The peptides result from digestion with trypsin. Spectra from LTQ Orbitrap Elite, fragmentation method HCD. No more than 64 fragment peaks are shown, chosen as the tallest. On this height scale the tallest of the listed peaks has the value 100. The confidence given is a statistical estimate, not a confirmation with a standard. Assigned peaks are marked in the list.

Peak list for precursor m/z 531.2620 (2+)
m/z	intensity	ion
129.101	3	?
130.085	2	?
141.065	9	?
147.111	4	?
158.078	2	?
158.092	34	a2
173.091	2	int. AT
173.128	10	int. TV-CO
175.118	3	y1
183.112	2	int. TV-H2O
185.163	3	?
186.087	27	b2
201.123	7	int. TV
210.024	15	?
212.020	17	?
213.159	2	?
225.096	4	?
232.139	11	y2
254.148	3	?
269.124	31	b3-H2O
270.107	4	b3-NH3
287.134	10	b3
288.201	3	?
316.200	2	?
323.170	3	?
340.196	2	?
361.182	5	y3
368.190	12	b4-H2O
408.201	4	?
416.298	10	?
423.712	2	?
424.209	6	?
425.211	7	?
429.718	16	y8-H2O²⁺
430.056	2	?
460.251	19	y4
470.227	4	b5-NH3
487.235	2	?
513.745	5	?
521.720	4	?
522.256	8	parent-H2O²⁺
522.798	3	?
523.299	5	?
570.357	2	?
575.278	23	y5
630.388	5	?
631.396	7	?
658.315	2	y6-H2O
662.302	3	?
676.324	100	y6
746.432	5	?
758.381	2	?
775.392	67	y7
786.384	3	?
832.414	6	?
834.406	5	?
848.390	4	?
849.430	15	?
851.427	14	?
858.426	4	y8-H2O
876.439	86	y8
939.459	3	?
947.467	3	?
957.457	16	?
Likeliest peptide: NATVTDVEGR
Reliability: 0.99
Modifications: none | Molecular formula: C42H72N14O18 | Monoisotopic mass: 1060.5149 Da | Mass error: -5.1 ppm | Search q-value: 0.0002